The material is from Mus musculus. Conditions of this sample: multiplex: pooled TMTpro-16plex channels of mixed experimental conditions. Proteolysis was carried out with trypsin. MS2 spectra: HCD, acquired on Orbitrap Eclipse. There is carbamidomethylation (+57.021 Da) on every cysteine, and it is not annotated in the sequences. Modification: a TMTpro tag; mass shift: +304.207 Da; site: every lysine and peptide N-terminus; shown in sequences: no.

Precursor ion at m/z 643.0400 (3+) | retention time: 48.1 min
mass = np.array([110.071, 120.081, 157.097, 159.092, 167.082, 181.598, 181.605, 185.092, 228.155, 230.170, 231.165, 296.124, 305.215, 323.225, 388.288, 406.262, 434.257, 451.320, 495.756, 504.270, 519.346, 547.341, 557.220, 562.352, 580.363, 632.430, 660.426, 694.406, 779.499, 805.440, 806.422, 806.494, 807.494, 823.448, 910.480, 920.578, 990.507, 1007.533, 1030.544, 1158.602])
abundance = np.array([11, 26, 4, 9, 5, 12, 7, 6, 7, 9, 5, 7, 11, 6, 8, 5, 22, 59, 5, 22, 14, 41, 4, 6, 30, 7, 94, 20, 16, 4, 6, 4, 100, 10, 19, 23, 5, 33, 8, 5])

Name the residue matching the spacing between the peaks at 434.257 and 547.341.
With a residue mass of 113.084, leucine or isoleucine (L/I) matches the gap of 113.084.

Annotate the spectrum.
y1 +K (451.320), y2 +E (580.363), y3 +N (694.406), y4 +E (823.448), y5 +S (910.480), y6 +P (1007.533), y6(2+) (504.270), b1 +E (434.257), b2 +I (547.341), b3 +L (660.426), b4 +F (807.494), b5 +I (920.578), y2-H2O (562.352), y4-H2O (805.440), y4-NH3 (806.422), y6-NH3 (990.507), y6-NH3(2+) (495.756), a1 (406.262), a2 (519.346), a3 (632.430), a4 (779.499), PS-CO internal (157.097), PS-H2O internal (167.082), PS internal (185.092), PSENE internal (557.220), F immonium (120.081), whole tag (305.215)

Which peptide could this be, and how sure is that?
1. EILFIPSENEK	99%

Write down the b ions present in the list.
b1, b2, b3, b4 and b5.

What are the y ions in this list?
y1, y2, y3, y4, y5 and y6.